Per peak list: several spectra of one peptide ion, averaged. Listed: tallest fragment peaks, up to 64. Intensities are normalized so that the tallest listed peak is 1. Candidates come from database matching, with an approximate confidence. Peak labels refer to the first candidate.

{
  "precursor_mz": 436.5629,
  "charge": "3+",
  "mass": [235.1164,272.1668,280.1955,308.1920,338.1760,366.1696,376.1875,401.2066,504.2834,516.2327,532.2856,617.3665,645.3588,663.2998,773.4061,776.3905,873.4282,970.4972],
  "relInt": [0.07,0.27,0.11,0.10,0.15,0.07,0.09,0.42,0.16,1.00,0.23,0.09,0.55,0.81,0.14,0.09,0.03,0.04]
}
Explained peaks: 272.1668 y2 +PR; 401.2066 y3 +E; 516.2327 y4 +D; 663.2998 y5 +F; 776.3905 y6 +L; 873.4282 y7 +P; 970.4972 y8 +P; 338.1760 b3 +SLH; 532.2856 b5 +PP; 645.3588 b6 +L; 504.2834 a5; 617.3665 a6; 235.1164 internal HP; 308.1920 internal PPL
Best candidate: SLHPPLFDEPR
How sure: 99%
Share of listed intensity explained: 91% | Bonds covered: 7 of 10 | Order taken from the database: S1-H3, P10-R11

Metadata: Sample source (organism): Zea mays. Which fragmentation method? CID.